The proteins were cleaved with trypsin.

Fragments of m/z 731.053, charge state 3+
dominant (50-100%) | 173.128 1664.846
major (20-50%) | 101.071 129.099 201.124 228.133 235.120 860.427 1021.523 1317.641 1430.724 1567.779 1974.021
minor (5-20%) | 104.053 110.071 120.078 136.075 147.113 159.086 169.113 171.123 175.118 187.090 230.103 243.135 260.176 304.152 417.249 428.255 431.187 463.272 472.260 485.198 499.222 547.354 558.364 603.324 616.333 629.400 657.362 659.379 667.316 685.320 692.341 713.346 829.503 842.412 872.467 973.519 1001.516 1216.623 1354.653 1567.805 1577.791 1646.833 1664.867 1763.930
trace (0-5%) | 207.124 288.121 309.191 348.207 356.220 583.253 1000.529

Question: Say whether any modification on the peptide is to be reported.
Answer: No reportable modification.

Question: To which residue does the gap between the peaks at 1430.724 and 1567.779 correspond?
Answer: With a residue mass of 137.059, histidine (H) matches the gap of 137.055.

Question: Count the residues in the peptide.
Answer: It contains 18 residues.

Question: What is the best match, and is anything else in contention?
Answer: TVQVVPHLTNEIQEWIER (confident)

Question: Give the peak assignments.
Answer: 101.071 imm(Q) | 110.071 imm(H) | 173.128 a2+ | 175.118 y1+ | 201.124 b2+ | 207.124 int. PH-CO | 228.133 int. VQ | 235.120 int. PH | 243.135 int. EI | 348.207 int. PHL | 417.249 y3+ | 428.255 b4+ | 603.324 y4+ | 657.362 b12-H2O++ | 692.341 int. PHLTNE | 842.412 y6-H2O+ | 860.427 y6+ | 973.519 y7+ | 1000.529 b17-NH3++ | 1317.641 y10+ | 1430.724 y11+ | 1567.779 y12+ | 1646.833 y13-H2O+ | 1664.846 y13+ | 1763.930 y14+ | 1974.021 y16-NH3+

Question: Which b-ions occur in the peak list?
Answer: b2 and b4.

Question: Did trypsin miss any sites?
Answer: No missed cleavages.

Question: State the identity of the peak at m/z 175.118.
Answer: It is y1+ at m/z 175.118: the last residue (R), charge 1+.

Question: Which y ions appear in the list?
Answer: y1, y3, y4, y6, y7, y10, y11, y12, y13 and y14.